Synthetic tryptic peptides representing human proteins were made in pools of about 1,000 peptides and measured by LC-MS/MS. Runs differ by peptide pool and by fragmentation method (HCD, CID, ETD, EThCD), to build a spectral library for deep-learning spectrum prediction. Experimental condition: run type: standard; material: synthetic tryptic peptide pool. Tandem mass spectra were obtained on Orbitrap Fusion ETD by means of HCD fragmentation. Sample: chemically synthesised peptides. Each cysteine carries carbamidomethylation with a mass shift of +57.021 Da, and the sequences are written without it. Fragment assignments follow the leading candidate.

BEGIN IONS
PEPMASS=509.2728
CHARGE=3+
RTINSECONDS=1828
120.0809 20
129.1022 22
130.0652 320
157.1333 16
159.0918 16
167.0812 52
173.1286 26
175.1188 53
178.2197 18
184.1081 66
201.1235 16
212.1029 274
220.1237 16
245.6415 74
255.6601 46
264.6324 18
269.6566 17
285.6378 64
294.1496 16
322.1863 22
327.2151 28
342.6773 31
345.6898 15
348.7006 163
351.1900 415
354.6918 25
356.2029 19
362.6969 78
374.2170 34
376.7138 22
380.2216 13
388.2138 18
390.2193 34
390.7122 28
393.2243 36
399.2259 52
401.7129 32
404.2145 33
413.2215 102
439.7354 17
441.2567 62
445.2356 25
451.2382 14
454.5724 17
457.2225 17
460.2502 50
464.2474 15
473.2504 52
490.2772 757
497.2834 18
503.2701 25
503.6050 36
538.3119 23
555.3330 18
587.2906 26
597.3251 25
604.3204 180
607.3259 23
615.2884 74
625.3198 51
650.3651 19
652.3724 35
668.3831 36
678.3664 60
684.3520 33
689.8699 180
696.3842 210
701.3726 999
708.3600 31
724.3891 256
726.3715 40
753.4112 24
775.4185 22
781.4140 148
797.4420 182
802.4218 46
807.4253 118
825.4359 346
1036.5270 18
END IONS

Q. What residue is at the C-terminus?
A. Arginine, R.

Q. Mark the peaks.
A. 120.0809 is F immonium, 159.0918 is W immonium, 175.1188 is y1+, 184.1081 is b4-NH3++, 212.1029 is internal PN, 245.6415 is y4++, 269.6566 is b6++, 294.1496 is y5-NH3++, 322.1863 is y2+, 327.2151 is b3+, 342.6773 is y6-NH3++, 351.1900 is y6++, 362.6969 is b7++, 393.2243 is y3+, 401.7129 is y7++, 404.2145 is b8-H2O++, 413.2215 is b8++, 441.2567 is b5+, 473.2504 is y4-NH3+, 490.2772 is y4+, 503.2701 is p-H2O+++, 503.6050 is p-H2O+++ iso1, 538.3119 is b6+, 587.2906 is y5-NH3+, 604.3204 is y5+, 684.3520 is y6-NH3+, 696.3842 is a7+, 701.3726 is y6+, 724.3891 is b7+, 797.4420 is a8+, 802.4218 is y7+, 807.4253 is b8-H2O+, 825.4359 is b8+, 1036.5270 is b10+

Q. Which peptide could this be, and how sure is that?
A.
1) VARGGPWTPNPAFR, firm